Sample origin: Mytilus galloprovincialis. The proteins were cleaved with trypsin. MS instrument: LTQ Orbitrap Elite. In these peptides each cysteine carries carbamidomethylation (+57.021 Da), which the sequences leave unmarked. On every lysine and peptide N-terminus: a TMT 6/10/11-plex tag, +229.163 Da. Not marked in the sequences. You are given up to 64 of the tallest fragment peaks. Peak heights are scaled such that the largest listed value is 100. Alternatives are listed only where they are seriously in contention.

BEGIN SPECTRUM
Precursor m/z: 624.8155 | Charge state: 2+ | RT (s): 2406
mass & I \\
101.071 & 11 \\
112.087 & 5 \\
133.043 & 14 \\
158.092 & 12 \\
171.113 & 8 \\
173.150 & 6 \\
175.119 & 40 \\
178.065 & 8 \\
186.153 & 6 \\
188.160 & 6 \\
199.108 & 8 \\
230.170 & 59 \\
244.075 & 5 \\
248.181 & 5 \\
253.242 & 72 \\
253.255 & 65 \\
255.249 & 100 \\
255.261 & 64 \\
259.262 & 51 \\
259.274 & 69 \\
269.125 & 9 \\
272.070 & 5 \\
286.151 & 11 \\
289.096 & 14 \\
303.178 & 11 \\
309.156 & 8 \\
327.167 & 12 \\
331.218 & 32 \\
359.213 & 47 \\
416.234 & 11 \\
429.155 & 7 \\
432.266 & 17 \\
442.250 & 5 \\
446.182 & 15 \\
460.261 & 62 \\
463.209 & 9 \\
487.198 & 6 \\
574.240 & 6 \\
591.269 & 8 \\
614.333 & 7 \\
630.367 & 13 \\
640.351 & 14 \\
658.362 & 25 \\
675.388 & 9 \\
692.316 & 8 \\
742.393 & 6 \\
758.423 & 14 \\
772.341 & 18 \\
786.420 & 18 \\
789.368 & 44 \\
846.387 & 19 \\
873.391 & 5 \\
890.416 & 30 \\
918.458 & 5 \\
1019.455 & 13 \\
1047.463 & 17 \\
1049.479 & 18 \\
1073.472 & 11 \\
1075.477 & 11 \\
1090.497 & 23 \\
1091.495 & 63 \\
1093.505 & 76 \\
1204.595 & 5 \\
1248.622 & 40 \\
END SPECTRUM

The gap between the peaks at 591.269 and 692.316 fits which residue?
The gap is 101.047, which matches threonine (T), residue mass 101.048.

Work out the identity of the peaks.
{"immonium Q": 101.071, "immonium R-NH3": 112.087, "immonium C(cam)": 133.043, "y1-NH3": 158.092, "y1": 175.119, "tag ion": 230.170, "y2-NH3": 286.151, "y2": 303.178, "internal PTQ-H2O": 309.156, "internal PTQ": 327.167, "a1": 331.218, "b1": 359.213, "a2": 432.266, "b2-H2O": 442.250, "y3-NH3": 446.182, "b2": 460.261, "y3": 463.209, "internal PTQC": 487.198, "y4-NH3": 574.240, "y4": 591.269, "a4": 630.367, "b4-H2O": 640.351, "b4": 658.362, "y5": 692.316, "a5": 758.423, "y6-NH3": 772.341, "b5": 786.420, "y6": 789.368, "y7-NH3": 873.391, "y7": 890.416, "parent": 1248.622}

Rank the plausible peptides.
ETPTQCQR
Certainty: near certain
Also possible: none

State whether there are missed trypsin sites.
Missed cleavages: none.

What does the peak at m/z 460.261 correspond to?
What appears at m/z 460.261 is b2, namely the first 2 residues (ET), charge 1+.